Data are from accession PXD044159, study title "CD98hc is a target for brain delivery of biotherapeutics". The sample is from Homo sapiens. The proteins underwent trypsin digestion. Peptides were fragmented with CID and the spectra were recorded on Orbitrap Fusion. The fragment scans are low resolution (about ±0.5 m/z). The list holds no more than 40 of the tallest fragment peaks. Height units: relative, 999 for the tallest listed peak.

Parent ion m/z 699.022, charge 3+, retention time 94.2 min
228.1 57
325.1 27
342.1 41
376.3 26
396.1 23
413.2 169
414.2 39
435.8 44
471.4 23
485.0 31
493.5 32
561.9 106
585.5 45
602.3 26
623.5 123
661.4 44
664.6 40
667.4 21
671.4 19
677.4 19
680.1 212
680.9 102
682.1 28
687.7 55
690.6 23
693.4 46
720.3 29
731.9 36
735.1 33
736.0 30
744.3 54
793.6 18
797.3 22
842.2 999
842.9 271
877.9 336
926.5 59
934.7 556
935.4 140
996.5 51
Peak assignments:
376.3: y1 +K[TMT6plex]
435.8: y5 2+
680.1: y9 2+
842.2: y12 2+ +PVQ
561.9: y12 3+
877.9: y13 2+ +A
934.7: y14 2+ +N
623.5: y14 3+
228.1: b2 +NL
342.1: b3 +N
413.2: b4 +A
325.1: b3-NH3
396.1: b4-NH3
720.3: b7-NH3
414.2: b4 isotope
Best hit: NLNAPVQPFEDPEHMK[TMT6plex] (99%)
PTMs: a TMT 6/10/11-plex tag on K16; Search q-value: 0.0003; Protein: Prolow-density lipoprotein receptor-related protein 1 (LRP1, Q07954); Residues: 2219-2234; Organism: Homo sapiens; Precursor neutral mass: 2094.044 Da